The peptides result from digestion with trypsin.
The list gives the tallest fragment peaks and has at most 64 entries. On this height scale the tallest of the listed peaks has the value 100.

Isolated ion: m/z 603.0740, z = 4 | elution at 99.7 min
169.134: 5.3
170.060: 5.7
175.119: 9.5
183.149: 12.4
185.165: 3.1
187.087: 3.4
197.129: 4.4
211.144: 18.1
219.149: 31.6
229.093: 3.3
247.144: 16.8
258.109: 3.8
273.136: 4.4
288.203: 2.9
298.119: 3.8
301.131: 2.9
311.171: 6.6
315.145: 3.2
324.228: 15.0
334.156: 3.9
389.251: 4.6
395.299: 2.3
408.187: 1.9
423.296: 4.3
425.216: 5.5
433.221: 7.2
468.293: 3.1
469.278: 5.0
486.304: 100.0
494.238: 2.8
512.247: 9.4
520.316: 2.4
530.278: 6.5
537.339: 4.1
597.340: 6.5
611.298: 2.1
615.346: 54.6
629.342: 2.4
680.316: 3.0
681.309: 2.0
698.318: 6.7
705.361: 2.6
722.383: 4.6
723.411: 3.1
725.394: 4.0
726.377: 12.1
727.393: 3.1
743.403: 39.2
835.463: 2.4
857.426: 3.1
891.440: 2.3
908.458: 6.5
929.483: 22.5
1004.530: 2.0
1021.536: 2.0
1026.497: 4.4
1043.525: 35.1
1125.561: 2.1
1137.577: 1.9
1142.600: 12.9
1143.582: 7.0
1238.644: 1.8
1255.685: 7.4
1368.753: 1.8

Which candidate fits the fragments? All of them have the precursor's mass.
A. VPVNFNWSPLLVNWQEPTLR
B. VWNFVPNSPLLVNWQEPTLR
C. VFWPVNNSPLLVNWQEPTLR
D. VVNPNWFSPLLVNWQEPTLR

Option C.

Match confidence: secure, 99%
Fragment annotation:
169.134 int. PV-28
175.119 y1
183.149 int. PL-28
197.129 int. PV
211.144 int. PL
219.149 a2
229.093 int. NN
247.144 b2
258.109 int. QE
273.136 int. NW-28
288.203 y2
301.131 int. NW
311.171 int. PVN
315.145 int. WQ
324.228 int. PLL
334.156 int. FW
389.251 y3
423.296 int. PLLV
425.216 int. PVNN
433.221 b3
468.293 y4-18
469.278 y4-17
486.304 y4
512.247 int. PVNNS
530.278 b4
537.339 int. PLLVN
597.340 y5-18
615.346 y5
629.342 b5
725.394 y6-18
726.377 y6-17
743.403 y6
857.426 b7
929.483 y7
1026.497 y8-17
1043.525 y8
1125.561 y9-17
1137.577 b10-17
1142.600 y9
1238.644 y10-17
1255.685 y10
1368.753 y11